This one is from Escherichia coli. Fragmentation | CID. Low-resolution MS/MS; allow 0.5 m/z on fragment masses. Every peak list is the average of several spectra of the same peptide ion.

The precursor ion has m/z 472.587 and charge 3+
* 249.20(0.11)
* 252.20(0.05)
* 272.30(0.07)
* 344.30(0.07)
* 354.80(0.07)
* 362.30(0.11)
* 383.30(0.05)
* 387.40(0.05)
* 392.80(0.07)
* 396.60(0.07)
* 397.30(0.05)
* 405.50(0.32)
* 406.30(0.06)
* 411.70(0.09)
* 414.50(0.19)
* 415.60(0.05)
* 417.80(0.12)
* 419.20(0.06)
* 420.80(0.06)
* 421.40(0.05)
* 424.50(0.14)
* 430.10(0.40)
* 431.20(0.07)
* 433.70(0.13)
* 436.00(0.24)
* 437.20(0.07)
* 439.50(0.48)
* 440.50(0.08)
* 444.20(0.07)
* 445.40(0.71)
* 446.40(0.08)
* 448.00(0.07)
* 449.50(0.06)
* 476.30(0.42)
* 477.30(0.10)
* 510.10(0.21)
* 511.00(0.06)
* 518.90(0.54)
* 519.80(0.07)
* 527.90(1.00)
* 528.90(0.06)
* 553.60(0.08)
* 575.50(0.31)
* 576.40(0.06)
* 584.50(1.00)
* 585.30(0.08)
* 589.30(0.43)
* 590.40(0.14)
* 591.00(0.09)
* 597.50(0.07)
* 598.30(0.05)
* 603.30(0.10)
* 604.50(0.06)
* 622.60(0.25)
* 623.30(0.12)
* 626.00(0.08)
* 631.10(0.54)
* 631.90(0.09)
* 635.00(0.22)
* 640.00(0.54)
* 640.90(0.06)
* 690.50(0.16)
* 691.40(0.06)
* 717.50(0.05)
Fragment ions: y2 = 272.30 | y3 = 419.20 | y4 = 476.30 | y6 = 690.50 | y9^2+ = 527.90 | y10^2+ = 584.50 | y11^2+ = 635.00 | b2 = 249.20 | b3 = 362.30 | y7^2+ or b7^2+ = 414.50 | y5 or b5 = 589.30 | y4 13C = 477.30 | y6 13C = 691.40
Proposed sequence: M(ox)TILNHTLGFPR, 0.99
Theoretical neutral mass: 1414.7391 Da | Share of listed intensity explained: 34% | Bond coverage: 7 of 11 | Protein match: 5-methyltetrahydropteroyltriglutamate--homocysteine methyltransferase (metE, P25665) | Position in protein: 1-12 | Taxon: Escherichia coli